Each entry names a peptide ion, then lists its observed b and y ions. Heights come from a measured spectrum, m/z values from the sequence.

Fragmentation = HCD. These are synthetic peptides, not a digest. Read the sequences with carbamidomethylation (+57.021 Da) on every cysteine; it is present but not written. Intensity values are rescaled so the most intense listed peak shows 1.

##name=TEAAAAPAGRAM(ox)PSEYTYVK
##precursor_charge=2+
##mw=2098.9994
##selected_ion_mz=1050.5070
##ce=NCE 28
| mass/charge | INTENSITY | Ion |
| :--- | :--- | :--- |
| 147.113 | 0.47 | y_1+ |
| 231.098 | 0.32 | b_2+ |
| 246.181 | 0.79 | y_2+ |
| 302.135 | 0.58 | b_3+ |
| 373.172 | 0.53 | b_4+ |
| 409.245 | 0.79 | y_3+ |
| 444.209 | 0.74 | b_5+ |
| 510.292 | 0.63 | y_4+ |
| 515.246 | 1.00 | b_6+ |
| 673.356 | 0.58 | y_5+ |
| 714.333 | 0.11 | b_15++ |
| 793.388 | 0.84 | y_14++ |
| 795.865 | 0.16 | b_16++ |
| 828.906 | 0.42 | y_15++ |
| 846.388 | 0.63 | b_17++ |
| 864.425 | 0.16 | y_16++ |
| 896.458 | 0.16 | b_10+ |
| 899.943 | 0.16 | y_17++ |
| 927.920 | 0.63 | b_18++ |
| 935.462 | 0.84 | y_18++ |
| 967.496 | 0.16 | b_11+ |
| 977.454 | 0.74 | b_19++ |
| 986.483 | 0.84 | y_8+ |
| 1114.531 | 0.84 | b_12+ |
| 1427.658 | 0.26 | b_15+ |
| 1585.768 | 0.58 | y_14+ |
END

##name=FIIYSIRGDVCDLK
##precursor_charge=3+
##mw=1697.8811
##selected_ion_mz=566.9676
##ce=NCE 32
| mass/charge | INTENSITY | Ion |
| :--- | :--- | :--- |
| 147.113 | 0.20 | y_1+ |
| 260.197 | 0.32 | y_2+ |
| 261.160 | 0.24 | b_2+ |
| 374.244 | 0.01 | b_3+ |
| 375.224 | 0.03 | y_3+ |
| 535.254 | 0.03 | y_4+ |
| 538.282 | 0.02 | y_9++ |
| 581.798 | 0.11 | y_10++ |
| 634.323 | 0.06 | y_5+ |
| 663.330 | 0.42 | y_11++ |
| 719.872 | 1.00 | y_12++ |
| 776.414 | 0.12 | y_13++ |
| 1162.589 | 0.03 | y_10+ |
| 1325.652 | 0.01 | y_11+ |
END

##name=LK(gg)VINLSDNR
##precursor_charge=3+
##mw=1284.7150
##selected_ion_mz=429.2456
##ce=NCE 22
| mass/charge | INTENSITY | Ion |
| :--- | :--- | :--- |
| 175.119 | 0.01 | y_1+ |
| 246.114 | 0.10 | y_4++ |
| 284.694 | 0.02 | b_4++ |
| 289.162 | 0.23 | y_2+ |
| 302.656 | 0.07 | y_5++ |
| 341.716 | 0.10 | b_5++ |
| 356.229 | 0.04 | b_2+ |
| 359.678 | 0.02 | y_6++ |
| 398.258 | 0.02 | b_6++ |
| 404.189 | 0.47 | y_3+ |
| 441.774 | 0.02 | b_7++ |
| 455.298 | 0.12 | b_3+ |
| 491.221 | 1.00 | y_4+ |
| 568.382 | 0.13 | b_4+ |
| 586.823 | 0.02 | y_9++ |
| 604.305 | 0.21 | y_5+ |
| 682.425 | 0.55 | b_5+ |
| 718.348 | 0.09 | y_6+ |
| 795.509 | 0.08 | b_6+ |
END

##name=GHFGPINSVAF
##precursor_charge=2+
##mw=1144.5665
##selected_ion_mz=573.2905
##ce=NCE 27
| mass/charge | INTENSITY | Ion |
| :--- | :--- | :--- |
| 166.086 | 0.90 | y_1+ |
| 195.088 | 0.05 | b_2+ |
| 237.123 | 1.00 | y_2+ |
| 305.161 | 0.02 | b_6++ |
| 336.192 | 0.02 | y_3+ |
| 342.156 | 0.05 | b_3+ |
| 362.182 | 0.08 | b_7++ |
| 399.178 | 0.05 | b_4+ |
| 405.698 | 0.42 | b_8++ |
| 423.224 | 0.02 | y_4+ |
| 455.233 | 0.13 | b_9++ |
| 490.751 | 0.09 | b_10++ |
| 496.230 | 0.01 | b_5+ |
| 609.314 | 0.20 | b_6+ |
| 723.357 | 0.20 | b_7+ |
| 810.389 | 0.50 | b_8+ |
| 909.458 | 0.59 | b_9+ |
| 980.495 | 0.37 | b_10+ |
END

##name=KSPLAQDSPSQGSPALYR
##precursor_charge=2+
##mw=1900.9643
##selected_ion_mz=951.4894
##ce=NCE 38
| mass/charge | INTENSITY | Ion |
| :--- | :--- | :--- |
| 175.119 | 0.22 | y_1+ |
| 216.134 | 0.08 | b_2+ |
| 338.182 | 0.09 | y_2+ |
| 451.266 | 0.07 | y_3+ |
| 538.280 | 0.02 | y_10++ |
| 619.356 | 0.30 | y_5+ |
| 706.388 | 0.08 | y_6+ |
| 740.394 | 0.03 | b_7+ |
| 763.410 | 0.30 | y_7+ |
| 827.426 | 0.03 | b_8+ |
| 843.926 | 0.10 | y_16++ |
| 891.468 | 0.13 | y_8+ |
| 978.500 | 0.15 | y_9+ |
| 1075.553 | 1.00 | y_10+ |
| 1162.585 | 0.85 | y_11+ |
| 1277.612 | 0.41 | y_12+ |
| 1405.671 | 0.27 | y_13+ |
| 1476.708 | 0.28 | y_14+ |
| 1589.792 | 0.03 | y_15+ |
END

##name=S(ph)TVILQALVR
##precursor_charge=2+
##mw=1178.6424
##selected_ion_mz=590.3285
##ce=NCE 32
| mass/charge | INTENSITY | Ion |
| :--- | :--- | :--- |
| 175.119 | 0.09 | y_1+ |
| 269.053 | 0.03 | b_2+ |
| 274.187 | 0.06 | y_2+ |
| 350.229 | 0.02 | y_6++ |
| 368.122 | 0.18 | b_3+ |
| 387.271 | 0.06 | y_3+ |
| 406.771 | 0.01 | y_7++ |
| 458.309 | 0.17 | y_4+ |
| 481.206 | 0.02 | b_4+ |
| 586.367 | 0.39 | y_5+ |
| 699.451 | 0.79 | y_6+ |
| 812.535 | 1.00 | y_7+ |
| 911.604 | 0.11 | y_8+ |
| 1012.651 | 0.01 | y_9+ |
END